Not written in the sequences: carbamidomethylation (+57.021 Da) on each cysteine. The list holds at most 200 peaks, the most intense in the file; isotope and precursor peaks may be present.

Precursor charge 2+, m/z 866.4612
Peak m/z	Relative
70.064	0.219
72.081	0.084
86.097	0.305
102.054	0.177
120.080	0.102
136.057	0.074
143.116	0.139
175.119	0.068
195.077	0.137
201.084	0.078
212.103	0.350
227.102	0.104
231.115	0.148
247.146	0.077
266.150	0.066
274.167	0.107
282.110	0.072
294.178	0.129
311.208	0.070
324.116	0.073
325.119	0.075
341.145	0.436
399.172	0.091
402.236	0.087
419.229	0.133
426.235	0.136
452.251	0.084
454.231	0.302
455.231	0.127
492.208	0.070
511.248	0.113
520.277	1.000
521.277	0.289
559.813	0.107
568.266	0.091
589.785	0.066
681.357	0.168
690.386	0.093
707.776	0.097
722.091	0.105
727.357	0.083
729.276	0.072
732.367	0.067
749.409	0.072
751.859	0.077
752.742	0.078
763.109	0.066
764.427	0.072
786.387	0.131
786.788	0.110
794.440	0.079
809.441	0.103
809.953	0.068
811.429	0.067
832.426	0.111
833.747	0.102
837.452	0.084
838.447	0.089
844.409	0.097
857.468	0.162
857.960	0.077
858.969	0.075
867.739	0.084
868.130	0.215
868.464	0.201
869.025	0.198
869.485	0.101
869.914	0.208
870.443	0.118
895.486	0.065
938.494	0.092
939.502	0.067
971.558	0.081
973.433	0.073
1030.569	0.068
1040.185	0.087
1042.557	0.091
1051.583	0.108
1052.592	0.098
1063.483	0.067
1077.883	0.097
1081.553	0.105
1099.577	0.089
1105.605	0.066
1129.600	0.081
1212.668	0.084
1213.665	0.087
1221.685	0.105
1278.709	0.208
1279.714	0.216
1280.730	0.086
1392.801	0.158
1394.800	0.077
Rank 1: NPEIGGLLTFGIPEFK
Match probability: 0.99
Mods: none
Elemental formula: C82H126N18O23
Calculated monoisotopic mass: 1730.9243 Da
Precursor error: -9.5 ppm
Backbone bonds with an ion: 13 of 15
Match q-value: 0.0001
Identified fragments:
- 70.06: immonium P
- 86.10: immonium L/I
- 102.05: immonium E
- 120.08: immonium F
- 195.08: b2-NH3
- 212.10: b2
- 227.10: internal-PE
- 294.18: y2
- 324.12: b3-NH3
- 341.15: b3
- 419.23: internal-LTFG
- 426.24: a4
- 454.23: b4
- 455.23: b4 iso1
- 511.25: b5
- 520.28: y4
- 521.28: y4 iso1
- 568.27: b6
- 681.36: b7
- 690.39: y6
- 794.44: b8
- 809.44: y15++
- 837.45: y7
- 857.47: precursor-H2O++
- 895.49: b9
- 938.49: y8
- 939.50: y8 iso1
- 1042.56: b10
- 1051.58: y9
- 1052.59: y9 iso1
- 1099.58: b11
- 1212.67: b12
- 1213.67: b12 iso1
- 1221.69: y11
- 1278.71: y12
- 1279.71: y12 iso1

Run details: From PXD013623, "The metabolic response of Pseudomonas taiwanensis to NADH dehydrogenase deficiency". The sample was sourced from Pseudomonas taiwanensis. The sample: strain: VLB120; material: cells. Enzyme: trypsin. Instrument for these spectra: 6550 iFunnel Q-TOF LC/MS.